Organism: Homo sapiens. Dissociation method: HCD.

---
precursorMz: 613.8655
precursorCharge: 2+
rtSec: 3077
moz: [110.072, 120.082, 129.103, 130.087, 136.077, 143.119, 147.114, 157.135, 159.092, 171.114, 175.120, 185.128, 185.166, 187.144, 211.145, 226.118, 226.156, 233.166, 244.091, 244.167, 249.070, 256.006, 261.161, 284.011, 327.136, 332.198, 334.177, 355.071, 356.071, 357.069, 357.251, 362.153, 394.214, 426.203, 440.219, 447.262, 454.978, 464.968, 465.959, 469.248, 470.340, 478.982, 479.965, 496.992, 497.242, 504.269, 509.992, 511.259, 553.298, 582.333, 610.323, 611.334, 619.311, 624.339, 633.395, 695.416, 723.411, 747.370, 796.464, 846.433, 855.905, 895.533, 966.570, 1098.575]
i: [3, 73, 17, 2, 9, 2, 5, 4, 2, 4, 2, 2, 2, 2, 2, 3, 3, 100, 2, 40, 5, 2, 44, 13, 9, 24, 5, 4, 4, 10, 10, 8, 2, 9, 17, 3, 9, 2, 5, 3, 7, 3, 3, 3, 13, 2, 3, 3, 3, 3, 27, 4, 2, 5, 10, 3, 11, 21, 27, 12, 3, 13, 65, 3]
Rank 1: FIAVYYLLPK
Certainty: 0.99
Modified residues: none
Chemical formula: C64H95N11O13
Calculated mass: 1225.7111 Da
Error: +4.4 ppm
Share of listed intensity explained: 72%
Bond coverage: 8 of 9
Protein: Cyclin-D1-binding protein 1 (CCNDBP1, O95273)
Protein positions: 99-108
Precursor neutral mass: 1225.716 Da
Order taken from the database: F1-I2
Fragment ions:
| m/z | ion |
|---|---|
| 233.17 | a2 |
| 120.08 | immonium F |
| 966.57 | y8 |
| 261.16 | b2 |
| 244.17 | y2 |
| 796.46 | y6 |
| 332.20 | b3 |
| 129.10 | y1-H2O |
| 440.22 | internal YYL |
| 497.24 | internal AVYY |
| 895.53 | y7 |
| 357.25 | y3 |
| 633.40 | y5 |
| 426.20 | internal VYY |
| 136.08 | immonium Y |
| 327.14 | internal YY |
| 470.34 | y4 |
| 334.18 | internal AVY |
| 147.11 | y1 |
| 171.11 | internal AV |
| 157.14 | internal IA-CO |
| 226.16 | y2-H2O |
| 447.26 | internal IAVY |
| 143.12 | internal AV-CO |
| 130.09 | y1-NH3 |
| 211.15 | internal LP |
| 185.13 | internal IA |